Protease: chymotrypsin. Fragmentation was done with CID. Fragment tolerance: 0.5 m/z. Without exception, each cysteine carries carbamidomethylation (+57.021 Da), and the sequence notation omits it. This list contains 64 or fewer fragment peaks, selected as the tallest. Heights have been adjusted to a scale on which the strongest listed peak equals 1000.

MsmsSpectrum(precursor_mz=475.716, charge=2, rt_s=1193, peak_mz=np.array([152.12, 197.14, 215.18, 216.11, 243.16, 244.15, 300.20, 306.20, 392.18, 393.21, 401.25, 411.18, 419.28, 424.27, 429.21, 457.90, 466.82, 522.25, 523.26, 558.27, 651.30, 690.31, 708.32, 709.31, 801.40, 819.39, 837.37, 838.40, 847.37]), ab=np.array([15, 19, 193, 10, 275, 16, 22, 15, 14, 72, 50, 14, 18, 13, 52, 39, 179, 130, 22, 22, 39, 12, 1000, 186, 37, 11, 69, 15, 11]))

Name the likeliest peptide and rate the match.
LEGEESRM (0.99)

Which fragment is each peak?
mz,ion
306.20,y2
393.21,y3
522.25,y4
651.30,y5
708.32,y6
837.37,y7
243.16,b2
300.20,b3
429.21,b4
558.27,b5
801.40,b7
690.31,y6-H2O
819.39,y7-H2O
411.18,b4-H2O
215.18,a2
466.82,prec-H2O++
523.26,y4 isotope
709.31,y6 isotope
838.40,y7 isotope

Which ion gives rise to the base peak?
Ion: y6. m/z: 708.32. Corresponds to the last 6 residues (GEESRM), charge 1+.

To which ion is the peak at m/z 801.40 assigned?
At m/z 801.40: b7, corresponding to the first 7 residues (LEGEESR), charge 1+.

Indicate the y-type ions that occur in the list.
y2, y3, y4, y5, y6 and y7.

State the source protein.
Keratin, type II cytoskeletal 1b (KRT77, Q7Z794), residues 470 to 477 (not unique: other genes encoding it, 1).